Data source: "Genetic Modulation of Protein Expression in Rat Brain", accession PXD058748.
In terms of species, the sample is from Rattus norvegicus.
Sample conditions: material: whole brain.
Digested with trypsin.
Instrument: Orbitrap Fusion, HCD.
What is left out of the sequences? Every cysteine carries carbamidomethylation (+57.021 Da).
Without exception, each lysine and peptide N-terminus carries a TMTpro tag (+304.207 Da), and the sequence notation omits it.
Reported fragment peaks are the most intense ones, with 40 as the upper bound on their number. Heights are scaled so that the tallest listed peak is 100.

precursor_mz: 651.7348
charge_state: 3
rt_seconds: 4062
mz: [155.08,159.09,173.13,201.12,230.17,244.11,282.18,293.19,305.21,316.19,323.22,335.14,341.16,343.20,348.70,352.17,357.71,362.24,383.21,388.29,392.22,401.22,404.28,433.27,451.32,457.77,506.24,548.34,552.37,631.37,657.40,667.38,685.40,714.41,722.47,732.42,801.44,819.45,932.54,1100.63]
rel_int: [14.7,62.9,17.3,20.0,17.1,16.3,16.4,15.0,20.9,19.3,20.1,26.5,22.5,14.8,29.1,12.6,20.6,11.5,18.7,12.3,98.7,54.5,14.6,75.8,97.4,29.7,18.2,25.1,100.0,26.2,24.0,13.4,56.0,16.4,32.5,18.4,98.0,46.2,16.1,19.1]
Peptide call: GAPTTSLVSIAVTK
Conf.: 99%
Formula: C75[13C]14H155N17[15N]4O26
Monoisotopic mass: 1952.1803 Da
Precursor mass error: +1.1 ppm
Explained intensity: 48%
Bonds covered: 9 of 13
From protein: Alpha-aminoadipic semialdehyde dehydrogenase (Aldh7a1, Q64057)
Location: 219-232
Protein's organism: Rattus norvegicus
Precursor neutral mass: 1952.183 Da
What each peak is: {"451.32": "y1", "552.37": "y2", "722.47": "y4", "362.24": "b1", "433.27": "b2", "631.37": "b4", "732.42": "b5", "819.45": "b6", "932.54": "b7", "714.41": "b5-H2O", "801.44": "b6-H2O", "1100.63": "b9-H2O", "173.13": "SL-CO internal", "201.12": "SL internal", "305.21": "whole tag"}